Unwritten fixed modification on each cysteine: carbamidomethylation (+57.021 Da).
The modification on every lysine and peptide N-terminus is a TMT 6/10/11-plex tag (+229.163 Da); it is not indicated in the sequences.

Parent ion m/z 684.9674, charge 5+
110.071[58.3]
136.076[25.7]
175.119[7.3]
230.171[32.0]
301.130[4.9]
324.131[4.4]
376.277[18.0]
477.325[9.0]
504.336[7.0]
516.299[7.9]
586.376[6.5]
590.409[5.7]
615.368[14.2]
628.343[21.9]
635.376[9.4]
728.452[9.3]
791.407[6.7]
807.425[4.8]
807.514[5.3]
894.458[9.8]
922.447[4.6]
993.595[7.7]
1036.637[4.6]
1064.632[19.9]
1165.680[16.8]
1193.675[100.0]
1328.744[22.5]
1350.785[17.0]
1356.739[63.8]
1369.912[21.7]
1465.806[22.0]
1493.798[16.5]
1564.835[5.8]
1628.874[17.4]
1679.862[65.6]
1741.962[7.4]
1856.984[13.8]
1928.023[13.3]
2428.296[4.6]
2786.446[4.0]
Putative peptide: GYKWAEYHADIYDKVSGDMQK
Confidence in the match: 99%
Alternative assignments: none
Modified residues: only the fixed ones
Mass error: +0.3 ppm
Share of listed intensity explained: 84%
Bonds covered: 17 of 20
Protein: 14 kDa phosphohistidine phosphatase (PHPT1, Q9NRX4)
Fragment annotation: immonium H (110.071) | immonium Y (136.076) | whole tag (230.171) | int YH (301.130) | int HAD (324.131) | y1 (376.277) | y2 (504.336) | y3 (635.376) | y5 (807.425) | b3 (807.514) | y6 (894.458) | b4 (993.595) | a5 (1036.637) | b5 (1064.632) | a6 (1165.680) | b6 (1193.675) | a7 (1328.744) | y8 (1350.785) | b7 (1356.739) | y9 (1465.806) | b8 (1493.798) | b9 (1564.835) | y10 (1628.874) | b10 (1679.862) | y11 (1741.962) | y12 (1856.984) | y13 (1928.023) | b14 (2428.296) | b18 (2786.446)

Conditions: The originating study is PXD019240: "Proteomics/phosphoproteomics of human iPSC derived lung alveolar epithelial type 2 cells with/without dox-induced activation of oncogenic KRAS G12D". This one is from Homo sapiens. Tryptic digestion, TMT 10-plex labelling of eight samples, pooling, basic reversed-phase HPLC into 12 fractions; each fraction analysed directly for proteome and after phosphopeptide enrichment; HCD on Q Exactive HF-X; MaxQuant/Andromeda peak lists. Conditions of this sample: strain: iPSC line with NKX2-1 GFP and SFTPC tdTomato reporters; material: iPSC-derived alveolar epithelial type 2 cells; genotype: doxycycline-inducible KRAS G12D in AAVS1; extract: whole proteome; tmt mix: doxycycline vs vehicle. The peptides result from digestion with trypsin. Analysis was carried out on Q Exactive HF-X. Fragment peaks have been charge-reduced to 1+ wherever their charge could be determined.